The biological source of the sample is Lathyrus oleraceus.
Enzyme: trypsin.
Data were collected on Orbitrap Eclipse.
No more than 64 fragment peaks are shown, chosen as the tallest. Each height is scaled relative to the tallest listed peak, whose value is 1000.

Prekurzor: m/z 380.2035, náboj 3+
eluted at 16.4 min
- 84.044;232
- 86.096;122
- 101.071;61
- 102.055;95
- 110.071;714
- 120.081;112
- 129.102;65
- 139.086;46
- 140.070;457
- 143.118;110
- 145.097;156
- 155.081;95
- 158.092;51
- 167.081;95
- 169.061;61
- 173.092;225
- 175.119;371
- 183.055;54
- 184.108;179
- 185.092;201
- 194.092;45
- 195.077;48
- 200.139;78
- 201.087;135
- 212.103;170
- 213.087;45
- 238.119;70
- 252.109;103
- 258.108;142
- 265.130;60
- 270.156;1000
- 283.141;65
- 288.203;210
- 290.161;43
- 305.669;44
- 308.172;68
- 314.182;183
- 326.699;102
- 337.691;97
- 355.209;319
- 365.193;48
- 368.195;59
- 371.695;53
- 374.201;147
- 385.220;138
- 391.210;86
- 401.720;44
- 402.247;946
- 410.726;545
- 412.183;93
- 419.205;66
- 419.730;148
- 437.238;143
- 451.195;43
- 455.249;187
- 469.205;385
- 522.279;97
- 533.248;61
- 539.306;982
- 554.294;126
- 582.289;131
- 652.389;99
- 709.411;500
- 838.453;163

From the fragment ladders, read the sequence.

The precursor m/z of 380.2035 at charge 3+ translates to a neutral mass of 1137.589 Da.

The y ladder begins at 19.018 (water plus a proton) and is read from the C-terminus:
y1 175.119: +156.101 = R
y2 288.203: +113.084 = L/I
y3 402.247: +114.044 = N
y4 539.306: +137.059 = H
y5 652.389: +113.083 = L/I
y6 709.411: +57.022 = G
y7 838.453: +129.042 = E
End of the y ladder to MH+: 300.14 = a gap, left open

So far the sequence reads (300.14 Da)EGLHNLR, with masses in place of the unread parts. Mass does not tell L from I, so L stands for either.

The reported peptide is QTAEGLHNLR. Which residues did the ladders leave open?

The gap of 300.14 is QTA, calculated 300.143.
Peptide mass: 1137.589 Da (calculated).

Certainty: firm, 99%
Identified fragments:
y1 +R: 175.119
y2 +L: 288.203
y3 +N: 402.247
y4 +H: 539.306
y4 2+: 270.156
y5 +L: 652.389
y5 2+: 326.699
y6 +G: 709.411
y6 2+: 355.209
y7 +E: 838.453
y7 2+: 419.730
y8 2+ +A: 455.249
y1-NH3: 158.092
y3-NH3: 385.220
y4-NH3: 522.279
y7-H2O 2+: 410.726
b2-H2O: 212.103
b2-NH3: 213.087
b3-H2O: 283.141
b4-H2O: 412.183
b5-H2O: 469.205
b6-H2O: 582.289
a1: 101.071
precursor-H2O 3+: 374.201
TA-CO internal: 145.097
TA-H2O internal: 155.081
TA internal: 173.092
AE internal: 201.087
HN internal: 252.109
AEG internal: 258.108
GLH internal: 308.172
LHN internal: 365.193
immonium E-H2O: 84.044
immonium L/I: 86.096
immonium E: 102.055
immonium H: 110.071